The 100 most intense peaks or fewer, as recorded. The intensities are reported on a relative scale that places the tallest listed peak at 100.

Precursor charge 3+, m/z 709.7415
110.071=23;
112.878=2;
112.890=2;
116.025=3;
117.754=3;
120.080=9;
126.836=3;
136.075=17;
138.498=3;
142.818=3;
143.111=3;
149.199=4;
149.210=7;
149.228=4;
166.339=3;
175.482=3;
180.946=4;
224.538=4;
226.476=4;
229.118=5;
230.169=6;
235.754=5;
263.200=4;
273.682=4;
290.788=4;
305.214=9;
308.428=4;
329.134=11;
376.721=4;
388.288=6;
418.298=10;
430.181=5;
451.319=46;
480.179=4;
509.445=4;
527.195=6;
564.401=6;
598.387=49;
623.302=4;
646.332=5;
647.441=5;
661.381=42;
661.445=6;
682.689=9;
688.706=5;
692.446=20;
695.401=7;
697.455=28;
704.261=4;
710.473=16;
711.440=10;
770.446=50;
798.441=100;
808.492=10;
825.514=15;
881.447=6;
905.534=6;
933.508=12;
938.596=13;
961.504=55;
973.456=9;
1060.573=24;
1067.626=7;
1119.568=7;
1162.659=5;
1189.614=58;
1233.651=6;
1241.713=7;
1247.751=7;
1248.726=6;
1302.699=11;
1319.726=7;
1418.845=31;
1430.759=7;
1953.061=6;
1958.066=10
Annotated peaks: 451.319 = y1, 598.387 = y2, 697.455 = y3, 825.514 = y4, 938.596 = y5, 418.298 = b1, 661.381 = b3, 798.441 = b4, 961.504 = b5, 1060.573 = b6, 1189.614 = b7, 1302.699 = b8, 1430.759 = b9, 808.492 = y4-17, 770.446 = a4, 933.508 = a5, 229.118 = internal VE, 110.071 = imm. H, 120.080 = imm. F, 136.075 = imm. Y, 305.214 = intact tag
Potential peptides:
  [TMTpro]-LQDHYVELQVFK[TMTpro] | 0.99
Mods: a TMTpro tag on the N-terminus and a TMTpro tag on K12; Explained intensity: 64%; Backbone bonds with an ion: 10 of 11; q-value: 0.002; From protein: Cell surface glycoprotein MUC18 (Mcam, Q8R2Y2); Organism: Mus musculus; Precursor neutral mass: 2126.203 Da

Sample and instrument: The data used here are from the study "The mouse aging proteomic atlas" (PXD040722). This one is from Mus musculus. Recorded for this sample: strain: C57BL/6J; genotype: wild type; mixed in run: ages 6, 15, 24 and 30 months. Protease for the digest: trypsin. Acquisition was done on Orbitrap Fusion Lumos.